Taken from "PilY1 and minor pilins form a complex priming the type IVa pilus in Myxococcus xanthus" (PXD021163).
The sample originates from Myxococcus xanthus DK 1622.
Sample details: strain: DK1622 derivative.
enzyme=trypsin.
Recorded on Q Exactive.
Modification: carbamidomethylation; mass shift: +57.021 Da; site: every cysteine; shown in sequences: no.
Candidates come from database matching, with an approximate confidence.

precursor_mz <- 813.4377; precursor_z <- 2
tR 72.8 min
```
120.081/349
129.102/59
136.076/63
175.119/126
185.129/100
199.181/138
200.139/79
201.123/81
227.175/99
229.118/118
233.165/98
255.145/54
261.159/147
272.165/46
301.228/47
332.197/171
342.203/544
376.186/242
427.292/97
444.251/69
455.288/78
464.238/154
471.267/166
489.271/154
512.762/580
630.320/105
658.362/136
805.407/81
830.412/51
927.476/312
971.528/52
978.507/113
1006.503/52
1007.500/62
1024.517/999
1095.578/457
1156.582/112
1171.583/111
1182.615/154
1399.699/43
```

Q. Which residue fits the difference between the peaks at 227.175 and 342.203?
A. The step is 115.028; aspartate (D) has residue mass 115.027 and matches it.

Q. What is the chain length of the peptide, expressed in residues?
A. The peptide is 14 residues long.

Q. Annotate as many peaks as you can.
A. 175.12 = y1, 658.36 = y5, 830.41 = y7, 464.24 = y8(2+), 1024.52 = y9, 512.76 = y9(2+), 1171.58 = y10, 1399.70 = y12, 227.18 = b2, 342.20 = b3, 455.29 = b4, 1006.50 = y9-18, 1007.50 = y9-17, 199.18 = a2, 427.29 = a4, 201.12 = ID-28 internal, 229.12 = ID internal, 233.17 = LF-28 internal, 261.16 = LF internal, 376.19 = DLF internal, 489.27 = IDLF internal, 120.08 = imm(F)

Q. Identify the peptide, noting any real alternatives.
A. LIDLFPPGDQQQVR
Confidence: very high

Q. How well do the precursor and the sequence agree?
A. Error +2.2 ppm vs. calculated m/z 813.4359.